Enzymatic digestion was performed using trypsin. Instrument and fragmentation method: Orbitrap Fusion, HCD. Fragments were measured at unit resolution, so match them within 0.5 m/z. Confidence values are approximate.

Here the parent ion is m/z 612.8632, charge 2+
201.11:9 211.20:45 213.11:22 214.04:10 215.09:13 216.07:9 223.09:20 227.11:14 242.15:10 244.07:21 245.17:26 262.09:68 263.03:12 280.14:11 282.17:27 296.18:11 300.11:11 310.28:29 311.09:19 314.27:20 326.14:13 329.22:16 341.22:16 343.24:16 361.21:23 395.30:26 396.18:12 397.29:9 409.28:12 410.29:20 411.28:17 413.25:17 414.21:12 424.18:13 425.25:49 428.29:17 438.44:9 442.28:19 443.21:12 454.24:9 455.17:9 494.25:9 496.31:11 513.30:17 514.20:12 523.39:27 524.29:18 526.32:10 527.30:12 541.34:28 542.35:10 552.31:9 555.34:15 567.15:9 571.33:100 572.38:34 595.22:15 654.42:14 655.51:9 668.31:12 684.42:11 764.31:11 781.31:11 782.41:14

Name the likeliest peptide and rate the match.
VLQSLIPIVDQ
Chance of being right: 99%

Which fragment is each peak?
y2: 262.09
y3: 361.21
y5: 571.33
y6: 684.42
b2: 213.11
b3: 341.22
b4: 428.29
b5: 541.34
b6: 654.42
y2-H2O: 244.07
b4-H2O: 410.29
b5 isotope: 542.35
y5 isotope: 572.38